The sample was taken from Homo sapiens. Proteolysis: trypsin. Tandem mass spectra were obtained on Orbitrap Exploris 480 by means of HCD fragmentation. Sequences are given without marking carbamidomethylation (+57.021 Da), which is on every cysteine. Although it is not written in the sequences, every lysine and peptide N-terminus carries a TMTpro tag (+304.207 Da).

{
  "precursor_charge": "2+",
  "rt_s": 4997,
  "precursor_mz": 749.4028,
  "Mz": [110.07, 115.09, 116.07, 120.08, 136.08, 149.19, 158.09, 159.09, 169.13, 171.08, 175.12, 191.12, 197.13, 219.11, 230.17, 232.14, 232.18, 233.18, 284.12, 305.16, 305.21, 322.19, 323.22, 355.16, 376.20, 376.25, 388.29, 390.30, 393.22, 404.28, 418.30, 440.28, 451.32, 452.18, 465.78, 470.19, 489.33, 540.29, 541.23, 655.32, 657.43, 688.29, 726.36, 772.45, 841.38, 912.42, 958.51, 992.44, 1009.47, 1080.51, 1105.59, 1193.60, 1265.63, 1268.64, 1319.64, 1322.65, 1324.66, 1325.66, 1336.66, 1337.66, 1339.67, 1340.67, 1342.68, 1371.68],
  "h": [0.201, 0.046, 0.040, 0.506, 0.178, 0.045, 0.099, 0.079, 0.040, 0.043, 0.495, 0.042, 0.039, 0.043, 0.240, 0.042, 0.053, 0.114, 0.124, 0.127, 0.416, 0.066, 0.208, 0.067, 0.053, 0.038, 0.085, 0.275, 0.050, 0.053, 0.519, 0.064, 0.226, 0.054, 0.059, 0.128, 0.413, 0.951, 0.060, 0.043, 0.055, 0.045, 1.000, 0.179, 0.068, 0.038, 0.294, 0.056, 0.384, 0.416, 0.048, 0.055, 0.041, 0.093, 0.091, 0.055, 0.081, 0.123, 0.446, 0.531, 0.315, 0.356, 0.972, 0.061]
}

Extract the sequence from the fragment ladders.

Neutral mass 1496.791 Da (precursor m/z 749.4028, 2+).

y series read C-terminus first; origin at water plus a proton (19.018):
y1 175.12: +156.10 = R
y2 322.19: +147.07 = F
y3 393.22: +71.03 = A
y4 540.29: +147.07 = F
y5 655.32: +115.03 = D
y6 726.36: +71.04 = A
y7 841.38: +115.02 = perhaps D
y8 912.42: +71.04 = A
y9 1009.47: +97.05 = P
y10 1080.51: +71.04 = A
From the last y ion to the intact peptide (MH+): 417.29 = L/I with the terminal +304.21

Stepping through the b ions from the N-terminus, beginning from a proton (1.007):
b1 418.30: +417.29 = L/I with the terminal +304.21
b2 489.33: +71.03 = A
b4 657.43: +168.10 = a gap, perhaps A + P
b5 772.45: +115.02 = perhaps D
b? 958.51: +186.06 = a gap, perhaps W, or A + D, or E + G
b? 1105.59: +147.08 = F
Step from the last b ion to MH+ less water: 374.20 = a gap of unknown composition

Putting the steps together: LAPA<115.02>ADFAFR. This is not a full sequence. L = Leu or Ile.

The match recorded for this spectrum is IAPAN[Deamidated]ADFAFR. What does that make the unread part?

The gap of 115.02 is N[Deamidated], calculated 115.027.
Calculated mass 1496.795 Da; observed 1496.791 Da.

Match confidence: 99%
Peak identities:
imm(F)	120.08
y1-17	158.09
y1	175.12
internal FA-28	191.12
internal FA	219.11
internal PAN[Deamidated]	284.12
y2-17	305.16
intact tag	305.21
y2	322.19
internal APAN[Deamidated]	355.16
y3-17	376.20
a1	390.30
y3	393.22
b1	418.30
internal PAN[Deamidated]AD	470.19
b2	489.33
y4	540.29
y5	655.32
b4	657.43
y6	726.36
b5	772.45
y7	841.38
y8	912.42
b7	958.51
y9-17	992.44
y9	1009.47
y10	1080.51
b8	1105.59